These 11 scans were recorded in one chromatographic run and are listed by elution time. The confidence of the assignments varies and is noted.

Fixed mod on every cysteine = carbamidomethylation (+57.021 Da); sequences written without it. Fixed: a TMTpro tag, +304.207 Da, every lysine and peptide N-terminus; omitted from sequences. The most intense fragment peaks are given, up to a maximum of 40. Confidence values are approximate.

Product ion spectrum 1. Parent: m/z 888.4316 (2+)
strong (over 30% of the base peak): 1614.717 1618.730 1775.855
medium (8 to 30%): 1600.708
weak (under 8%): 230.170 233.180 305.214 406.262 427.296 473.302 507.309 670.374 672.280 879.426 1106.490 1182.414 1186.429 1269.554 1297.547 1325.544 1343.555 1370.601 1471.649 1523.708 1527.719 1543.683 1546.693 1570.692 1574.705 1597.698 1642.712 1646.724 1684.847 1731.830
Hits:
1. TTYPCSCEK with a sodium ion in place of a proton (+21.982 Da); the site is not settled, 0.40
Peak annotations: intact tag 305.21, b1 406.26, b2 507.31, b3 670.37, parent-18^2 879.43, y6 1106.49, y7 1269.55, a8 1297.55, b8 1325.54, y8 1370.60, parent 1775.86

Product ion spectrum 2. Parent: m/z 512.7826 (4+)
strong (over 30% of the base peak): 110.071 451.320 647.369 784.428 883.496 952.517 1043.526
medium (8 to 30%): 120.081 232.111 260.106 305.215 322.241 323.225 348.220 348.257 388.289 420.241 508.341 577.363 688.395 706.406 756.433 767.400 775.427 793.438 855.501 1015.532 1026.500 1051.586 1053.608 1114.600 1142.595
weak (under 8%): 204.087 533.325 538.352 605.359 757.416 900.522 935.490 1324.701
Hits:
1. DLNHVCVISES[Dehydrated]GK, 0.80
2. DLNHVCVISE[Dehydrated]SGK, 0.10
Localization is not certain.
Peak annotations (best match): imm H 110.07, internal VC-28 232.11, internal VC 260.11, intact tag 305.22, b1 420.24, y1 451.32, y2 508.34, b2 533.33, y3 577.36, b3 647.37, y4-18 688.40, y4 706.41, a4 756.43, b4-17 767.40, y5-18 775.43, b4 784.43, y5 793.44, a5 855.50, b5 883.50, a6 1015.53, b6-17 1026.50, b6 1043.53, a7 1114.60, b7 1142.60, b9-18 1324.70

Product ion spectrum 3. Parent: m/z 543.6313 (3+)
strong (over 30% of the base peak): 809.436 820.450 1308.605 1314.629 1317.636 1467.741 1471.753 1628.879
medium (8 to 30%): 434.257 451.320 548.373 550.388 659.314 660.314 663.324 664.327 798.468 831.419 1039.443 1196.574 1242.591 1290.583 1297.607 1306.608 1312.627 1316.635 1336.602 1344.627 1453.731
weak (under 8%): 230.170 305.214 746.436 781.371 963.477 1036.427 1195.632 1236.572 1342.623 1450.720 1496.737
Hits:
1. EFIDYSPK plus a sodium ion in place of a proton (+21.982 Da), site not determined, 0.40
Peak annotations: intact tag 305.21, b1 434.26, y1 451.32, y2 548.37, y4 798.47, b4 831.42, y7 1195.63, parent 1628.88

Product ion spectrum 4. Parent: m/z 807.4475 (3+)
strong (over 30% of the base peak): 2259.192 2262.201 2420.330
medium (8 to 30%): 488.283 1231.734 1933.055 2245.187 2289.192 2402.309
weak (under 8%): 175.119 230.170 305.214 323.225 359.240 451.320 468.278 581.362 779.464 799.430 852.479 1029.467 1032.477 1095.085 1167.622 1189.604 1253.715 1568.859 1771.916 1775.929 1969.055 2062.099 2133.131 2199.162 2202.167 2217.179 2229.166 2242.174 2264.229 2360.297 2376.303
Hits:
1. FATVEVTDKPVDEALR plus a sodium ion in place of a proton (+21.982 Da), site not determined, 0.90
Peak annotations: y1 175.12, intact tag 305.21, y3 359.24, y4 488.28, y7 799.43, b5 852.48, b8 1189.60, y8 1231.73, y11 1568.86, b12 1933.06, y15 1969.06, b13 2062.10, b14 2133.13, parent 2420.33

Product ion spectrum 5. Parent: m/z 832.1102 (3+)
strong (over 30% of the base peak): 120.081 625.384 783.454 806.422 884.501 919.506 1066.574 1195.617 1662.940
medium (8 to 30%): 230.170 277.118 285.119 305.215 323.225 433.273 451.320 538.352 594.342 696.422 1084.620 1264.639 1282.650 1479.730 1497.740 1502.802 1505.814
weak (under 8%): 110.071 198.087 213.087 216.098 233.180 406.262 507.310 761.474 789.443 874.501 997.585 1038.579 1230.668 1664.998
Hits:
1. TTSPDLFESQSLTSASSK, 0.99
Calculated monoisotopic mass: 2493.3096 Da
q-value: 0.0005
Peak annotations: imm F 120.08, internal SQ-18 198.09, internal PD 213.09, internal SQ 216.10, internal FE 277.12, intact tag 305.22, b1 406.26, y1 451.32, b2 507.31, y2 538.35, b3 594.34, y3 625.38, y4 696.42, y5 783.45, b5 806.42, y6 884.50, b6 919.51, y7 997.59, a7 1038.58, b7 1066.57, y8 1084.62, b8 1195.62, b9-18 1264.64, b9 1282.65, b11-18 1479.73, b11 1497.74

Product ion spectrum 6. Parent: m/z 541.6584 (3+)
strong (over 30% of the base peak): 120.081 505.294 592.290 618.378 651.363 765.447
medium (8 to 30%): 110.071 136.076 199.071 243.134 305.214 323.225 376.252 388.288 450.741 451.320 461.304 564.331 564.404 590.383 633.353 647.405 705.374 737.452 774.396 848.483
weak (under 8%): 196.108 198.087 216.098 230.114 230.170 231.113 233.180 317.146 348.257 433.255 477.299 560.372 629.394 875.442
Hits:
1. GDDLS[Dehydrated]TAILK, 0.20
2. GDDLST[Dehydrated]AILK, 0.15
Localization is not certain.
Peak annotations (best match): intact tag 305.21, y1 451.32, y2 564.40, b3 592.29, b4 705.37, b5 774.40, b6 875.44

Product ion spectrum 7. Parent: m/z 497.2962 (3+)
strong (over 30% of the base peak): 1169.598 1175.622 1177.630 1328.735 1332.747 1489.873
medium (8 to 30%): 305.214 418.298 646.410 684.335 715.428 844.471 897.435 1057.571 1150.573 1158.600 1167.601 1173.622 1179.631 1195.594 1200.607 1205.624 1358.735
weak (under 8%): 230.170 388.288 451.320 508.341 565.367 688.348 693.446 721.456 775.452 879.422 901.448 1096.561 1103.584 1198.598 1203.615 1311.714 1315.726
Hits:
1. ILDELEK, carrying a sodium ion in place of a proton (+21.982 Da) at an undetermined site, 0.35
Peak annotations: intact tag 305.21, b1 418.30, y1 451.32, b3 646.41, y3 715.43, b4 775.45, y4 844.47, parent 1489.87

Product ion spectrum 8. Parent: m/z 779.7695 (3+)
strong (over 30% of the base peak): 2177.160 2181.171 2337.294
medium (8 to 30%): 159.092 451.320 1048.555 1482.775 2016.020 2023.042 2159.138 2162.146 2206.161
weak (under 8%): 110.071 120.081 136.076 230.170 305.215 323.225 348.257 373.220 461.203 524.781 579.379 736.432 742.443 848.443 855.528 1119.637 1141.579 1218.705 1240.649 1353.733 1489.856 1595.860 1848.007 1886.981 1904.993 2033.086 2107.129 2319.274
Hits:
1. GQTQEATVVLEIYQK + a sodium ion in place of a proton (+21.982 Da) (site open), 0.90
Peak annotations: imm Y 136.08, intact tag 305.22, y1 451.32, y2 579.38, y10-18^2 736.43, y3 742.44, b5 848.44, y4 855.53, y6 1119.64, y7 1218.71, b11 1482.78, y10 1489.86, b12 1595.86, y13 1848.01, b14 1886.98, parent 2337.29

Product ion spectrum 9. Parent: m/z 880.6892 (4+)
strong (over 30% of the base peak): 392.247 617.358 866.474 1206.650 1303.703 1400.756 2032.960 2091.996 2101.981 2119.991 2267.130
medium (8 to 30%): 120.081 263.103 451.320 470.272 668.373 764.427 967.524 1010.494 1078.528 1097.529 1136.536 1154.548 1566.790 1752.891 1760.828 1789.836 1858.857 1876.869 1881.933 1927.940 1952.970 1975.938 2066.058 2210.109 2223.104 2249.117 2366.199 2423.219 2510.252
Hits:
1. SPGAFDMSGVGGSLAESVGSPPPAATPTPTPPTR + a sodium ion in place of a proton (+21.982 Da) (site open), 0.90
Peak annotations: imm F 120.08, internal FD 263.10, b1 392.25, y4 470.27, b4 617.36, y6 668.37, b5 764.43, y8 866.47, y9 967.52, b7 1010.49, b8 1097.53, b9-18 1136.54, b9 1154.55, y12 1206.65, y13 1303.70, y14 1400.76, b16 1789.84, b17-18 1858.86, b17 1876.87, y19 1881.93, y20 1952.97, b18 1975.94, b19 2032.96, y21 2066.06, a20 2092.00, b20-18 2101.98, b20 2119.99, y23 2210.11, y24-18 2249.12, y24 2267.13, y25 2366.20, y26 2423.22, y27 2510.25

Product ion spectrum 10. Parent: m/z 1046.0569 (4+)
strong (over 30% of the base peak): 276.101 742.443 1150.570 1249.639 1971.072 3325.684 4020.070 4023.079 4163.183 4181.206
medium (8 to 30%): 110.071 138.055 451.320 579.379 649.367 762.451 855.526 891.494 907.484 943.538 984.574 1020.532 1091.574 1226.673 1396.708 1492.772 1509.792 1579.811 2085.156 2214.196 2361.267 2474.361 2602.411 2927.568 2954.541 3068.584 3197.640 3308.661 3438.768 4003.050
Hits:
1. CALIEEAYGLDKIEFLQSHENQEIYQK, 0.99
Calculated monoisotopic mass: 4180.1972 Da
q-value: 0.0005
Termini: one end was not made by the enzyme
Peak annotations: imm H 110.07, y1 451.32, y2 579.38, b3 649.37, y3 742.44, b4 762.45, y4 855.53, b5 891.49, y5 984.57, b6 1020.53, b7 1091.57, y7 1226.67, y9 1492.77, y10 1579.81, b13 2085.16, b14 2214.20, b15 2361.27, b16 2474.36, b17 2602.41, y19 2927.57, b22 3197.64, b23-18 3308.66, parent 4181.21

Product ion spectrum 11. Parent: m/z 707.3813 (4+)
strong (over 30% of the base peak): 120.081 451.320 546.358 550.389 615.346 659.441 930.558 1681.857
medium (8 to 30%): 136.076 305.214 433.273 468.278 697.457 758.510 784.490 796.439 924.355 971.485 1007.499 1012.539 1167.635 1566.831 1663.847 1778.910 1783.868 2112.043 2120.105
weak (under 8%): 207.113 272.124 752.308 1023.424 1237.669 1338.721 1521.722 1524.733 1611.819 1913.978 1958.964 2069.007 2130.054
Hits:
1. QILVGDIGDTVEDPYTSFVK and a sodium ion in place of a proton (+21.982 Da), position not fixed by the fragments, 0.90
Peak annotations: imm F 120.08, imm Y 136.08, internal VGD 272.12, intact tag 305.21, b1 433.27, y1 451.32, b2 546.36, y2 550.39, b3 659.44, y3 697.46, b4 758.51, y4 784.49, b6 930.56, b9 1237.67, b10 1338.72, b12 1566.83, b13-18 1663.85, b13 1681.86, b14 1778.91, y13 1783.87, y16 2069.01, b17-18 2112.04, b17 2130.05

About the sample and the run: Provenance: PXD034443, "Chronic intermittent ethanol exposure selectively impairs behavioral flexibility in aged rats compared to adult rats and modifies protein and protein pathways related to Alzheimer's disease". Sample: Rattus norvegicus. The sample: material: hippocampus; time: aged (70 weeks old at start); tmt mix: ethanol gavage and water gavage rats; fraction: 1. The protein sample was treated with trypsin for digestion. Mass spectrometer: Q Exactive HF.